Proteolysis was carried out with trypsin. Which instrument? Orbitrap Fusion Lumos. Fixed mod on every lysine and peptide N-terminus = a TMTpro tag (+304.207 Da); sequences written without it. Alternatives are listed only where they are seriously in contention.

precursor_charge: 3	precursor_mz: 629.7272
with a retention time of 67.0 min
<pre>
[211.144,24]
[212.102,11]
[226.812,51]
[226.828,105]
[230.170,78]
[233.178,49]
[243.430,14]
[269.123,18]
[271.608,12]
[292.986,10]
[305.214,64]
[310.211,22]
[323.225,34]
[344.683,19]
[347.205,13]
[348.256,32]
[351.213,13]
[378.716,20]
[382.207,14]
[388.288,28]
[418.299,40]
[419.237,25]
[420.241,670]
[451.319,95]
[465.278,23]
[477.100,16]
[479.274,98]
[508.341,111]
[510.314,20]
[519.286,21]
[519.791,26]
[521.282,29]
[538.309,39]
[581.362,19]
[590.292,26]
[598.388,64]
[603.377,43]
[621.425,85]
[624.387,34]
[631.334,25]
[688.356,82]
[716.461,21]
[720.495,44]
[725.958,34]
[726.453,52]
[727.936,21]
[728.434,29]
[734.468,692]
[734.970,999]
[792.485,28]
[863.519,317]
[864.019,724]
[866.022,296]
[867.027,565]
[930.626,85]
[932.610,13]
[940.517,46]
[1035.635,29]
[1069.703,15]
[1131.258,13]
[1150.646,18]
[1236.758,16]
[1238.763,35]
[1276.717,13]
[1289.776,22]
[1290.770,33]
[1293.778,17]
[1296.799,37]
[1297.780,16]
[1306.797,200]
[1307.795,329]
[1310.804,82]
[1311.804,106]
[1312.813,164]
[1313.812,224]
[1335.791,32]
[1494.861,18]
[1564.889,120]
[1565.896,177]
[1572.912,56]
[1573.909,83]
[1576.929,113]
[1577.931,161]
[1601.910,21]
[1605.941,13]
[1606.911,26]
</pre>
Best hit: DPNGIRPLVLGK (firm)
Mods: only the fixed ones
Molecular formula: C73[13C]14H149N19[15N]4O22
Share of listed intensity explained: 39%
Backbone bonds with an ion: 8 of 11
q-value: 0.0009
Neutral mass: 1886.160 Da
Stretches of unproven order: P2-N3, I5-R6, P7-L8
Annotated peaks: internal PNG = 269.12; intact tag = 305.21; internal PLV = 310.21; internal PNGI = 382.21; b1 = 420.24; y1 = 451.32; b6^2 = 479.27; y2 = 508.34; b7-NH3^2 = 519.29; b7-NH3^2 M+1 = 519.79; internal PNGIR = 538.31; y3 = 621.43; b3 = 631.33; b4 = 688.36; y4 = 720.50; y11-NH3^2 = 725.96; y11^2 = 734.47; y11^2 M+1 = 734.97; y6 = 930.63; b6-NH3 = 940.52; y7-NH3 = 1069.70; b8-NH3 = 1150.65